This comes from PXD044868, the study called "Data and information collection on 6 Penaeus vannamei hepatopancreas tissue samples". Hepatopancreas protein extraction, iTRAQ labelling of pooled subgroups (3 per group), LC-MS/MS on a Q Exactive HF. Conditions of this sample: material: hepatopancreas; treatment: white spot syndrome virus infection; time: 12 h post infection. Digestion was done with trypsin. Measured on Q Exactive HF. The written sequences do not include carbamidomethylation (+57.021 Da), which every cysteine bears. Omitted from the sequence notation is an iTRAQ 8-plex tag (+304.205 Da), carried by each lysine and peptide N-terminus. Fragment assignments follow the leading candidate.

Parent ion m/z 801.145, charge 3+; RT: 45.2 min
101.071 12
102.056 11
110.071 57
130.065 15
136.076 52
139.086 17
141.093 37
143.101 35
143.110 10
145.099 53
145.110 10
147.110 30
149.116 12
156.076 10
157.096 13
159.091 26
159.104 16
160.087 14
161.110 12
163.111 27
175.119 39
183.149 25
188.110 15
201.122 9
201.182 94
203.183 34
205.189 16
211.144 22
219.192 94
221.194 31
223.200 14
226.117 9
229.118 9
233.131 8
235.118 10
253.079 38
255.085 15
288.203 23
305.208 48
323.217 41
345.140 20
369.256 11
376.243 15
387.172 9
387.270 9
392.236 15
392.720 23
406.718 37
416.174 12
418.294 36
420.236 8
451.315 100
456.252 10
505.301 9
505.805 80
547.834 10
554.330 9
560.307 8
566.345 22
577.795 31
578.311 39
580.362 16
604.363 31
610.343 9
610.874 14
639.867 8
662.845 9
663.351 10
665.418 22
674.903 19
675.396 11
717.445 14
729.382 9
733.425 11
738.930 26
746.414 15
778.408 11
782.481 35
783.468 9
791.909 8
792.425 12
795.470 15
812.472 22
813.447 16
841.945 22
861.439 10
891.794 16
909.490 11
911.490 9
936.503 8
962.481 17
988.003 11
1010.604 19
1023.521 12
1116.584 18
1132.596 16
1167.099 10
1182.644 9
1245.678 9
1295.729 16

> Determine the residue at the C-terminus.
Lysine, K.

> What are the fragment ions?
101.071,imm(Q)
305.208,tag ion
369.256,b1++
451.315,y1
505.805,b4++
554.330,b5++
566.345,y2
610.874,b6++
665.418,y3
674.903,b7++
738.930,b8++
795.470,b9++
812.472,y4
1010.604,b4

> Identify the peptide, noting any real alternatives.
KASDPIQQLFVDK
Reliability: high, 99%

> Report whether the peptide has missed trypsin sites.
1 missed: after K1.

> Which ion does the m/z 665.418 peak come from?
The signal at m/z 665.418 corresponds to y3, namely the last 3 residues (VDK), charge 1+.

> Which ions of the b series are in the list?
b1, b4, b5, b6, b7, b8 and b9.

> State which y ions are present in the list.
y1, y2, y3 and y4.